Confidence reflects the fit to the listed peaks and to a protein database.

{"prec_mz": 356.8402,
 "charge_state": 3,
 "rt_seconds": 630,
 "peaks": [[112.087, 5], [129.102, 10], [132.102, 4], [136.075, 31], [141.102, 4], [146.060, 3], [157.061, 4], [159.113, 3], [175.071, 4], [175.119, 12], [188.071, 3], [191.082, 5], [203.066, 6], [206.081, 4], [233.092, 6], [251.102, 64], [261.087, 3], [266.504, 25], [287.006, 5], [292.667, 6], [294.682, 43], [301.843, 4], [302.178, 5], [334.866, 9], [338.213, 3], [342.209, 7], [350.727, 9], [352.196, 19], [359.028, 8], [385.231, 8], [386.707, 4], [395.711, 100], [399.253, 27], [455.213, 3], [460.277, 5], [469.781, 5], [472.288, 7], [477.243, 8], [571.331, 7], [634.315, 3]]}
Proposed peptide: DYSDSVARR (very high, 99%)
Mods: none | Molecular formula: C43H69N15O17 | Calculated mass: 1067.4996 Da | Share of listed intensity explained: 64% | Cleavages seen: 5 of 8 | Protein match: Transmembrane anterior posterior transformation protein 1 homolog (TAPT1, Q6NXT6) | Protein positions: 393-401 | Neutral mass: 1067.499 Da | Stretches of unproven order: S5-R8
Fragment matches:
112.09 → immonium R-NH3
136.08 → immonium Y
175.07 → int SD-CO
175.12 → y1
203.07 → int SD
251.10 → a2
261.09 → b2-H2O
294.68 → y5++
352.20 → y6++
385.23 → y3-NH3
386.71 → y7-H2O++
395.71 → y7++
477.24 → y8++
571.33 → y5-NH3

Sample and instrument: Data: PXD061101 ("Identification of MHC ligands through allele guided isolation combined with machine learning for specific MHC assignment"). Sample from Homo sapiens. Digestion enzyme: none used. Instrument: Q Exactive, HCD.